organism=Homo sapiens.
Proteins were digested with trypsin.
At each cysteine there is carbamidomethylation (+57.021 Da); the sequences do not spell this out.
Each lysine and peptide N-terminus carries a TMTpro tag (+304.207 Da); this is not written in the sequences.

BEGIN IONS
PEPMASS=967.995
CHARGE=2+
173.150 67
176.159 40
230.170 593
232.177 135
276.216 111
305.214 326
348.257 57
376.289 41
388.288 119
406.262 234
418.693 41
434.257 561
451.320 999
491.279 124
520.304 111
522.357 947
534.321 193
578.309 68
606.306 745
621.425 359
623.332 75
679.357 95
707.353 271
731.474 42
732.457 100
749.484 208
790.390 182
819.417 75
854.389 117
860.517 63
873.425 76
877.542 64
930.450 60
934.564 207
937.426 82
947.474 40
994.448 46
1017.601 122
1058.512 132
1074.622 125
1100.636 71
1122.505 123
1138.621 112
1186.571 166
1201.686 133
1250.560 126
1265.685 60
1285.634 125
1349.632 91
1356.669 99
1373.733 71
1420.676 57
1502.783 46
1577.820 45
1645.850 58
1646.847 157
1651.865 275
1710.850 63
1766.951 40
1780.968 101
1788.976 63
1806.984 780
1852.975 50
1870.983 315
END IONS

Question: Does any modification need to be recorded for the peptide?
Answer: Yes. On the peptide: oxidation on M5 and oxidation on M6.

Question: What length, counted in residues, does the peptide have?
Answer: Residue count: 12.

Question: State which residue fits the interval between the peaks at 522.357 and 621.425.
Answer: The spacing comes out at 99.068. That corresponds to valine (V), residue mass 99.068.

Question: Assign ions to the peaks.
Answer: 451.320 = y1 +K; 522.357 = y2 +A; 621.425 = y3 +V; 749.484 = y4 +Q; 877.542 = y5 +Q; 934.564 = y6 +G; 434.257 = b1 +E; 491.279 = b2 +G; 606.306 = b3 +D; 707.353 = b4 +T; 854.389 = b5 +M(+15.99); 731.474 = y4-H2O; 732.457 = y4-NH3; 860.517 = y5-NH3; 1017.601 = y7-CH4SO; 1265.685 = y9-CH4SO; 790.390 = b5-CH4SO; 937.426 = b6-CH4SO; 994.448 = b7-CH4SO; 1122.505 = b8-CH4SO; 1250.560 = b9-CH4SO; 1349.632 = b10-CH4SO; 1420.676 = b11-CH4SO; 406.262 = a1; 578.309 = a3; 679.357 = a4; 305.214 = whole tag

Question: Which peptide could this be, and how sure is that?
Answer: {"EGDTM(+15.99)M(+15.99)GQQVAK": 0.99}

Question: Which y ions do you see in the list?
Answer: y1, y2, y3, y4, y5 and y6.

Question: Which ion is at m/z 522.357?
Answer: The signal at m/z 522.357 is annotated y2: the last 2 residues (AK), charge 1+.